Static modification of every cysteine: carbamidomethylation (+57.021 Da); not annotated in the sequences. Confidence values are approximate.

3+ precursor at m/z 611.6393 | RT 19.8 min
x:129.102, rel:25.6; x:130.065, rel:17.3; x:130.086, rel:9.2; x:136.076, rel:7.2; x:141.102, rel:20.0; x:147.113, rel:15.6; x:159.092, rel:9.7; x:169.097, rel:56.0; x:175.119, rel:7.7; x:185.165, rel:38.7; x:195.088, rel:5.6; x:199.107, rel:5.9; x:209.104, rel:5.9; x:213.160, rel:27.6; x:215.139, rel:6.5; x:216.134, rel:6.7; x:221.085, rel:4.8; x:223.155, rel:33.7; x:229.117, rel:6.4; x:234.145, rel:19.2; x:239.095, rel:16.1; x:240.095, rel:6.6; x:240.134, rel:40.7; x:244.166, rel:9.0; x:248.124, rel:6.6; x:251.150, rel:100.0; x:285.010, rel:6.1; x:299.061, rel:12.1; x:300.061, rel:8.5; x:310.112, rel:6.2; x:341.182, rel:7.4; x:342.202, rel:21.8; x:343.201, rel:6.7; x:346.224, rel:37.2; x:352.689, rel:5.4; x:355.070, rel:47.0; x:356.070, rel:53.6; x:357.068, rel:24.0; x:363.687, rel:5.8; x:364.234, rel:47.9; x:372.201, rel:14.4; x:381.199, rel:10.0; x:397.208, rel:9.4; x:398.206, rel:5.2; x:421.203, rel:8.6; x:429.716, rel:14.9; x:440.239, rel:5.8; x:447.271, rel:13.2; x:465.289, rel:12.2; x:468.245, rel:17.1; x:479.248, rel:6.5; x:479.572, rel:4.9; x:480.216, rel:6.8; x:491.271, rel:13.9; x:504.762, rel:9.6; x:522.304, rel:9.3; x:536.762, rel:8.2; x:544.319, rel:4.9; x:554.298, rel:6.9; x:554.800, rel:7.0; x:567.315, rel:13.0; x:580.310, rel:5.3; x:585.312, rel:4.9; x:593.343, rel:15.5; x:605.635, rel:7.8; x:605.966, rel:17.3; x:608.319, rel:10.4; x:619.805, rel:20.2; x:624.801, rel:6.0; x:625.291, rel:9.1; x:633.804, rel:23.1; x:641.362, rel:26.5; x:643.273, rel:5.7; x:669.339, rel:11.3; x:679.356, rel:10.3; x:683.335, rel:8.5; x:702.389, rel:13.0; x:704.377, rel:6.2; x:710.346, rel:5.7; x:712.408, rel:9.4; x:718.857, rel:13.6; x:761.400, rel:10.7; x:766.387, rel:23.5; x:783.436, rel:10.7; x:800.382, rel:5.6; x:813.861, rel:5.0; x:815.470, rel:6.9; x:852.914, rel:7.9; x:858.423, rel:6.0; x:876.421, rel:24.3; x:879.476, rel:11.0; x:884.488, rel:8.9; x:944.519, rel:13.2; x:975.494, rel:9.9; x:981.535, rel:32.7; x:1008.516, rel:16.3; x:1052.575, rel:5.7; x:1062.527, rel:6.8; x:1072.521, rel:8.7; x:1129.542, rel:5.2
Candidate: KGRENWSVDGHVAYSK
Confidence: 0.99
PTMs: none
Precursor error: -0.3 ppm
Bonds covered: 12 of 15
Species: Frankia alni
Precursor neutral mass: 1831.896 Da
Order not shown by the fragments: G2-N5
Fragment assignments:
169.097,b2-NH3
129.102,y1-H2O
876.421,y8
633.804,b11++
234.145,y2
605.966,parent-NH3+++
468.245,y4
147.113,y1
429.716,b7++
372.201,y7-H2O++
718.857,b13++
567.315,y5
761.400,y7
381.199,y7++
975.494,y9
159.092,W immonium
397.208,y3
130.086,y1-NH3
625.291,b11-NH3++
1072.521,b9
421.203,b7-NH3++
683.335,b12++
536.762,b9++
852.914,y15++
605.635,parent-H2O+++
136.076,Y immonium
1062.527,y10
216.134,y2-H2O
479.248,b8++
704.377,y6
310.112,internal DGH
858.423,b7
624.801,y11++
199.107,y3++
710.346,b13-NH3++
800.382,b14++
352.689,y6++
1129.542,b10
585.312,b5

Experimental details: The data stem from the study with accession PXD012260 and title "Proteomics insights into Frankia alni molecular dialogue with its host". The material is from Frankia alni ACN14a. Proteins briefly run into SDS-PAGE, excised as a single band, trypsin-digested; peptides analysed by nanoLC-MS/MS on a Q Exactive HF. Sample conditions: strain: ACN14a. The digesting enzyme was trypsin.